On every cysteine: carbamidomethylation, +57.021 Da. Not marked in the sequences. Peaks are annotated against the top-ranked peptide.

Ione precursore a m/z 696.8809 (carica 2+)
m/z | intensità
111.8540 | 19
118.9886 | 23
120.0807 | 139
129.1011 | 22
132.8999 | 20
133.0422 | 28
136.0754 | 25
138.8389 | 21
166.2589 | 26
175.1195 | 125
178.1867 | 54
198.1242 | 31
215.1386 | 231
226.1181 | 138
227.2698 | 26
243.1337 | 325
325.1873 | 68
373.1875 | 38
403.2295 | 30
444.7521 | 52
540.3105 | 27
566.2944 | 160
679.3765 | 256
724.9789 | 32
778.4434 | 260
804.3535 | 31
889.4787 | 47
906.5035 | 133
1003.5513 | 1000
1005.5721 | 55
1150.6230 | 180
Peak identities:
175.12,y1 +R
403.23,y3 +LD
566.29,y4 +Y
679.38,y5 +L
778.44,y6 +V
906.50,y7 +Q
1003.55,y8 +P
1150.62,y9 +F
243.13,b2 +LE
889.48,y7-NH3
444.75,y7-H2O²⁺
215.14,a2
198.12,int. PQ-CO
226.12,int. PQ
325.19,int. PQV
373.19,int. FPQ
120.08,imm. F
136.08,imm. Y
First choice: LEFPQVLYLDR
Est. probability: 99%
PTMs: none | Calculated monoisotopic mass: 1391.7449 Da | Mass error: +1.7 ppm | Matched intensity: 89% | Bond coverage: 8 of 10

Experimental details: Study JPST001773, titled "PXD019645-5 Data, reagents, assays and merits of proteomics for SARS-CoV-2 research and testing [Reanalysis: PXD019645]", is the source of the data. Proteolytic enzyme: trypsin. Spectrometer: Orbitrap Fusion Lumos.